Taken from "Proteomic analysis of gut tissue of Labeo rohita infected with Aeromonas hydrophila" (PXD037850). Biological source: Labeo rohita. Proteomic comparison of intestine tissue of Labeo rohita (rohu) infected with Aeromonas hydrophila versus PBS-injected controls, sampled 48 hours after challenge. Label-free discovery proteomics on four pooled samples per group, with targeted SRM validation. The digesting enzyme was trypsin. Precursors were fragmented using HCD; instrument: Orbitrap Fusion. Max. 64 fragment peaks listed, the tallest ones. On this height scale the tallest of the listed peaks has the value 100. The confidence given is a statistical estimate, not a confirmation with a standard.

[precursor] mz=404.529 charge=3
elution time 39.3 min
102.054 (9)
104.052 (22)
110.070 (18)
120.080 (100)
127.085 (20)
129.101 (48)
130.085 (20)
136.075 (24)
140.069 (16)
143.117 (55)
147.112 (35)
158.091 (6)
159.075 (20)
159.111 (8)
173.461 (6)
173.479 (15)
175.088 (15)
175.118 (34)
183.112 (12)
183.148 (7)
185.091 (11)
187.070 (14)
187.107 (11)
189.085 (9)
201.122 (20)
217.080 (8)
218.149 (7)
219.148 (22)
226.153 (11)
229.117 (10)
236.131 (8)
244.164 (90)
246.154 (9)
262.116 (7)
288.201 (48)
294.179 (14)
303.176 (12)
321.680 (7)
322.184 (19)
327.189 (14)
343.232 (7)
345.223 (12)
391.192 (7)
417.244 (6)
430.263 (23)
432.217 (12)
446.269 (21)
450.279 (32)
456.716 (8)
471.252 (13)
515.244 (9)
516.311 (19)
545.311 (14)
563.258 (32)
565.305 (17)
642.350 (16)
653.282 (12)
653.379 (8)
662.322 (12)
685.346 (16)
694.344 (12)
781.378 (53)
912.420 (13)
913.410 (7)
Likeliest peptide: LDAMSEDFRK
Match probability: 0.99
Theoretical neutral mass: 1210.5652 Da
Intensity explained: 33%
Bonds covered: 7 of 9
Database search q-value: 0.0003
Source protein: Vitamin D-binding protein (H4Q32_002668, A0ABQ8MNP1)
Protein positions: 286-295
Species: Labeo rohita
Fragment matches:
102.054 (9) = Imm-E
104.052 (22) = Imm-M
110.070 (18) = n/a
120.080 (100) = Imm-F
127.085 (20) = n/a
129.101 (48) = y1-H2O
130.085 (20) = y1-NH3
136.075 (24) = n/a
140.069 (16) = n/a
143.117 (55) = n/a
147.112 (35) = y1
158.091 (6) = n/a
159.075 (20) = n/a
159.111 (8) = n/a
173.461 (6) = n/a
173.479 (15) = n/a
175.088 (15) = n/a
175.118 (34) = n/a
183.112 (12) = n/a
183.148 (7) = n/a
185.091 (11) = n/a
187.070 (14) = n/a
187.107 (11) = n/a
189.085 (9) = n/a
201.122 (20) = a2
217.080 (8) = n/a
218.149 (7) = n/a
219.148 (22) = n/a
226.153 (11) = n/a
229.117 (10) = b2
236.131 (8) = n/a
244.164 (90) = n/a
246.154 (9) = n/a
262.116 (7) = n/a
288.201 (48) = n/a
294.179 (14) = n/a
303.176 (12) = n/a
321.680 (7) = n/a
322.184 (19) = n/a
327.189 (14) = n/a
343.232 (7) = n/a
345.223 (12) = n/a
391.192 (7) = y6²⁺
417.244 (6) = n/a
430.263 (23) = n/a
432.217 (12) = n/a
446.269 (21) = n/a
450.279 (32) = y3
456.716 (8) = y7²⁺
471.252 (13) = n/a
515.244 (9) = n/a
516.311 (19) = n/a
545.311 (14) = n/a
563.258 (32) = n/a
565.305 (17) = y4
642.350 (16) = n/a
653.282 (12) = n/a
653.379 (8) = n/a
662.322 (12) = n/a
685.346 (16) = n/a
694.344 (12) = y5
781.378 (53) = y6
912.420 (13) = y7
913.410 (7) = n/a